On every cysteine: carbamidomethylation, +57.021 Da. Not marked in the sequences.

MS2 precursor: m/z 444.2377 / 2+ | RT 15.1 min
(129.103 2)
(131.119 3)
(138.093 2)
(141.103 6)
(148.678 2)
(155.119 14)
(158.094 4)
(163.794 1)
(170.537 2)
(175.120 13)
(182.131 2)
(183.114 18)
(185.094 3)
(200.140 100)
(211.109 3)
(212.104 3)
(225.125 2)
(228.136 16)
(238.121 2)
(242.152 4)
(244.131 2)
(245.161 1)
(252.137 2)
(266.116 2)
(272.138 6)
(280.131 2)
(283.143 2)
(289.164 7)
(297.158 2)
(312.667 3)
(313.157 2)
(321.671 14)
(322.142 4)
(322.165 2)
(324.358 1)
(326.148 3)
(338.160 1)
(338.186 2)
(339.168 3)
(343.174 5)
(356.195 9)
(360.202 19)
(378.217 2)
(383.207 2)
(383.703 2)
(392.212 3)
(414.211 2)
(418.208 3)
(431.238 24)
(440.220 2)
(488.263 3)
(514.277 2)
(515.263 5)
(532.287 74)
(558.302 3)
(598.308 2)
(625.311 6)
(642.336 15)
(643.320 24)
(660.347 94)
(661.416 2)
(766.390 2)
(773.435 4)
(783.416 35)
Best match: NLQTAANR
Probability: 99%
Runners-up: none in contention
Elemental formula: C35H62N14O13; Precursor mass error: -1.4 ppm; Share of listed intensity explained: 75%; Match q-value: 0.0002; Protein match: Lamin-C-like (LOC113501742, A0A7E5WDM1); Position in protein: 298-305; Observed mass: 886.461 Da; Residues whose order the peaks leave open: none
What each peak is: 158.094 [y1-NH3]; 175.120 [y1]; 200.140 [a2]; 211.109 [b2-NH3]; 228.136 [b2]; 242.152 [int. LQ]; 244.131 [int. TAA]; 272.138 [y2-NH3]; 289.164 [y2]; 321.671 [y6-H2O^2+]; 322.165 [y6-NH3^2+]; 338.186 [b3-H2O]; 339.168 [b3-NH3]; 343.174 [y3-NH3]; 356.195 [b3]; 360.202 [y3]; 378.217 [y7-H2O^2+]; 414.211 [y4-NH3]; 431.238 [y4]; 440.220 [b4-NH3]; 514.277 [y5-H2O]; 515.263 [y5-NH3]; 532.287 [y5]; 642.336 [y6-H2O]; 643.320 [y6-NH3]; 660.347 [y6]; 773.435 [y7]

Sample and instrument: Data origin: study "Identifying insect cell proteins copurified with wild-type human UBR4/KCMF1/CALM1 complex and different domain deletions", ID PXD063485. Organism: Trichoplusia ni. Conditions of this sample: strain: High Five cells; material: purified recombinant human UBR4/KCMF1/CALM1 complex with copurified insect proteins; extract: HisTrap affinity and size-exclusion purification. Cleavage enzyme: trypsin. The instrument in this experiment was Orbitrap Exploris 480; ions were fragmented by HCD.